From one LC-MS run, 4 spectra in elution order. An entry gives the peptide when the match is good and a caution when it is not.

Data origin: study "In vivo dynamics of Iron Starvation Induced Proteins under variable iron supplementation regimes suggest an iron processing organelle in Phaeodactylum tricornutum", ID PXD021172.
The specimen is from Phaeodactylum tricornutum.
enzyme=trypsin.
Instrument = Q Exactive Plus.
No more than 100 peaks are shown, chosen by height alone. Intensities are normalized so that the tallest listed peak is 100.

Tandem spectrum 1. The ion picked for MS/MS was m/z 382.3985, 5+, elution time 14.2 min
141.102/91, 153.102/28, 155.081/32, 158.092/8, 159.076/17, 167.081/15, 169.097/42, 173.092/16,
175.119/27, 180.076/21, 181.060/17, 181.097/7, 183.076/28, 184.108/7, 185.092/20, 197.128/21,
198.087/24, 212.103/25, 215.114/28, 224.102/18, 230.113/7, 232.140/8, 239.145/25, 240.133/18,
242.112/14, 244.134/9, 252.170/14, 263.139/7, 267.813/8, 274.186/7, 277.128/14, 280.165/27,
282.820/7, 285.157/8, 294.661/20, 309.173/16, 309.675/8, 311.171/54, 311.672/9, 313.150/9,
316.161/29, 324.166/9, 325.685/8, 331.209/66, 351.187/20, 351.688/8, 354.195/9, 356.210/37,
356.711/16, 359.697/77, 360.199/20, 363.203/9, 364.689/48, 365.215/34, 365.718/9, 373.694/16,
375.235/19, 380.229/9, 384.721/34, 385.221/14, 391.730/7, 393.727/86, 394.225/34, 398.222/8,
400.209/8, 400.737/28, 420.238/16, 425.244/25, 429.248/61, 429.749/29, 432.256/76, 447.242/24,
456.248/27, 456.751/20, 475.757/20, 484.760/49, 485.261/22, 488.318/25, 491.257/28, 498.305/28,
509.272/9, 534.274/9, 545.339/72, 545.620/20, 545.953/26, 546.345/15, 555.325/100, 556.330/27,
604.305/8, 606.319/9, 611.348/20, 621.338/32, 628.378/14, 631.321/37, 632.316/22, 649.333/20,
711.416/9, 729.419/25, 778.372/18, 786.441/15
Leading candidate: no confident match
Neutral mass: 1906.956 Da

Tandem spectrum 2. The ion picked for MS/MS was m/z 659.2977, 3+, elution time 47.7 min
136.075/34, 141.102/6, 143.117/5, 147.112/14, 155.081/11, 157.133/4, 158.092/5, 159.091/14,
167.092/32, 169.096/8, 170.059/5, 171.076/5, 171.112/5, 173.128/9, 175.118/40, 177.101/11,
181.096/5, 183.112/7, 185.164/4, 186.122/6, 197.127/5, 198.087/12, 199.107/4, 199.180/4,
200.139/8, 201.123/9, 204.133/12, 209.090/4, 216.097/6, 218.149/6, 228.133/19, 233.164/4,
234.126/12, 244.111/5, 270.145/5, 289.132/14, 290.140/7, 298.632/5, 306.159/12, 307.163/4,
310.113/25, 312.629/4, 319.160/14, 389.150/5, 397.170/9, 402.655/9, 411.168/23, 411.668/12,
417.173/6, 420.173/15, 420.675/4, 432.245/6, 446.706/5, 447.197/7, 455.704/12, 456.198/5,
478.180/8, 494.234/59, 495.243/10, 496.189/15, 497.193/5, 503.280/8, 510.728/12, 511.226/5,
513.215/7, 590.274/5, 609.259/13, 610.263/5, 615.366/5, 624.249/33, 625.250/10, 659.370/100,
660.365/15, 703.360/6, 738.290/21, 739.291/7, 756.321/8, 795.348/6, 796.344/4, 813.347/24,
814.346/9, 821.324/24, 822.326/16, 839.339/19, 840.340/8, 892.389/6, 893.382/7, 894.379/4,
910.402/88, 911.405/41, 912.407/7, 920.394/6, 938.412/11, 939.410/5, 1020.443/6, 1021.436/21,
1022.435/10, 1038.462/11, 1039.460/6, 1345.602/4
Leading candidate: (+57.02)-HDWQNTVQPGFDGFDR
Assignment confidence: 40%
Other contenders: H(+57.02)DWQNTVQPGFDGFDR (20%); HD(+57.02)WQNTVQPGFDGFDR (10%)
Neutral mass: 1974.871 Da
Fragment matches (top candidate):
175.118 y_1 +R
494.234 y_4 +GFD
609.259 y_5 +D
756.321 y_6 +F
813.347 y_7 +G
910.402 y_8 +P
455.704 y_8^2+
1038.462 y_9 +Q
310.113 b_2 +(+57.02)-HD
496.189 b_3 +W
624.249 b_4 +Q
312.629 b_4^2+
738.290 b_5 +N
839.339 b_6 +T
420.173 b_6^2+
938.412 b_7 +V
158.092 y_1-17
892.389 y_8-18
893.382 y_8-17
1020.443 y_9-18
1021.436 y_9-17
510.728 y_9-18^2+
478.180 b_3-18
821.324 b_6-18
411.168 b_6-18^2+
920.394 b_7-18
167.092 a_1
155.081 int PG
173.128 int TV-28
183.112 int TV-18
198.087 int NT-18
200.139 int VQ-28
201.123 int TV
216.097 int NT
228.133 int VQ
417.173 int PGFD
159.091 immonium W
411.668 b_6-18^2+ iso1
420.675 b_6^2+ iso1
497.193 b_3 iso1
511.226 y_9-18^2+ iso1
610.263 y_5 iso1
625.250 b_4 iso1
739.291 b_5 iso1
814.346 y_7 iso1
822.326 b_6-18 iso1
840.340 b_6 iso1
894.379 y_8-17 iso1
911.405 y_8 iso1
912.407 y_8 iso2
939.410 b_7 iso1
1022.435 y_9-17 iso1
1039.460 y_9 iso1

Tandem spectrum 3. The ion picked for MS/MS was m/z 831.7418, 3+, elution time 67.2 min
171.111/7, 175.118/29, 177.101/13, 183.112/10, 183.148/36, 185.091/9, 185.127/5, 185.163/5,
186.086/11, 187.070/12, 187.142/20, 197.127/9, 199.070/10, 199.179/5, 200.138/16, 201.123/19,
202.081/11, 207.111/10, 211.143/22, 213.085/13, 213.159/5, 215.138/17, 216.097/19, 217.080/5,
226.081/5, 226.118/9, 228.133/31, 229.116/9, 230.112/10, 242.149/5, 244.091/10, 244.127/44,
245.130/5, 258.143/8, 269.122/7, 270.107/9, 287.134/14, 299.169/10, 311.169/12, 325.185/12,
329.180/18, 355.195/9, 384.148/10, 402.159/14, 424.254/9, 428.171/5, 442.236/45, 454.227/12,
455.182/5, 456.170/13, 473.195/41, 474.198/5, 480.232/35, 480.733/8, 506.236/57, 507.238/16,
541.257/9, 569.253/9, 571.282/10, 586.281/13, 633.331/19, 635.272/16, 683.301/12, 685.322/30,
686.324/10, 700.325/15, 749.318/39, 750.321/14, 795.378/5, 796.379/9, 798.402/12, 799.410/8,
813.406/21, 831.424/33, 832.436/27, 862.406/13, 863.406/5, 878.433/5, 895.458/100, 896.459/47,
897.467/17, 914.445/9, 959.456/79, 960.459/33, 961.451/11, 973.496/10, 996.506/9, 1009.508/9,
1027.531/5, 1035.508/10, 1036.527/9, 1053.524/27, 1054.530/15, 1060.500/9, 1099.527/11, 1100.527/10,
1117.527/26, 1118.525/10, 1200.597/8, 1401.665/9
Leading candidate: ADTNAINITLNSFGTPLNEPSM(+15.99)R with an M+1 precursor
Assignment confidence: 90%
Other contenders: ADTNAINITLNSFGTPLNEP(+15.99)SMR with an M+1 precursor (5%)
PTMs: oxidation on M22
Calculated monoisotopic mass: 2491.2013 Da
Taxon: Phaeodactylum tricornutum
Neutral mass: 2492.204 Da (M+1 peak)
Fragment matches (top candidate):
175.118 y_1 +R
506.236 y_4 +PSM(+15.99)
635.272 y_5 +E
749.318 y_6 +N
862.406 y_7 +L
959.456 y_8 +P
480.232 y_8^2+
1060.500 y_9 +T
1117.527 y_10 +G
187.070 b_2 +AD
402.159 b_4 +TN
473.195 b_5 +A
586.281 b_6 +I
700.325 b_7 +N
813.406 b_8 +I
914.445 b_9 +T
1027.531 b_10 +L
442.236 y_4-64
571.282 y_5-64
685.322 y_6-64
798.402 y_7-64
895.458 y_8-64
996.506 y_9-64
1053.524 y_10-64
1099.527 y_10-18
1200.597 y_11-64
1401.665 y_13-64
270.107 b_3-18
384.148 b_4-18
455.182 b_5-18
456.170 b_5-17
569.253 b_6-17
683.301 b_7-17
796.379 b_8-17
269.122 int TNA-18
287.134 int TNA
299.169 int NAI
311.169 int NIT-18
325.185 int PLN
329.180 int NIT
454.227 int PLNE
474.198 b_5 iso1
480.733 y_8^2+ iso1
507.238 y_4 iso1
686.324 y_6-64 iso1
750.321 y_6 iso1
799.410 y_7-64 iso1
863.406 y_7 iso1
896.459 y_8-64 iso1
897.467 y_8-64 iso2
960.459 y_8 iso1
1054.530 y_10-64 iso1
1100.527 y_10-18 iso1
1118.525 y_10 iso1

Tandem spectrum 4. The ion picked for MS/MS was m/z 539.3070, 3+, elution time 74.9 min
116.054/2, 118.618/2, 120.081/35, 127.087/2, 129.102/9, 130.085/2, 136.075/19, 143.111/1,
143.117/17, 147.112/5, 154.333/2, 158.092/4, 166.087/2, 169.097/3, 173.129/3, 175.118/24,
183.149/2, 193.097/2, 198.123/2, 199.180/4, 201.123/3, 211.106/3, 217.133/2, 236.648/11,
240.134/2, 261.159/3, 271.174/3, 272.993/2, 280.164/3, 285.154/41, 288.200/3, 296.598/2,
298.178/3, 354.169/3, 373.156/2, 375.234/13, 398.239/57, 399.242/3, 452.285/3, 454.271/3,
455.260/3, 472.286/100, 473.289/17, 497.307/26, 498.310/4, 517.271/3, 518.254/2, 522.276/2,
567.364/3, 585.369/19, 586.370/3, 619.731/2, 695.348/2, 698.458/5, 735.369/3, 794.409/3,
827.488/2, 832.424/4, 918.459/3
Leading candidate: (+57.02)-LNLVYEELLPSIR
Assignment confidence: 75%
Neutral mass: 1614.899 Da
Fragment matches:
175.118 y_1 +R
288.200 y_2 +I
375.234 y_3 +S
472.286 y_4 +P
236.648 y_4^2+
585.369 y_5 +L
698.458 y_6 +L
827.488 y_7 +E
285.154 b_2 +(+57.02)-LN
398.239 b_3 +L
497.307 b_4 +V
918.459 b_7 +YEE
158.092 y_1-17
271.174 y_2-17
454.271 y_4-18
455.260 y_4-17
567.364 y_5-18
143.117 a_1
173.129 int SI-28
201.123 int SI
280.164 int LPS-18
298.178 int LPS
136.075 immonium Y
399.242 b_3 iso1
473.289 y_4 iso1
498.310 b_4 iso1
586.370 y_5 iso1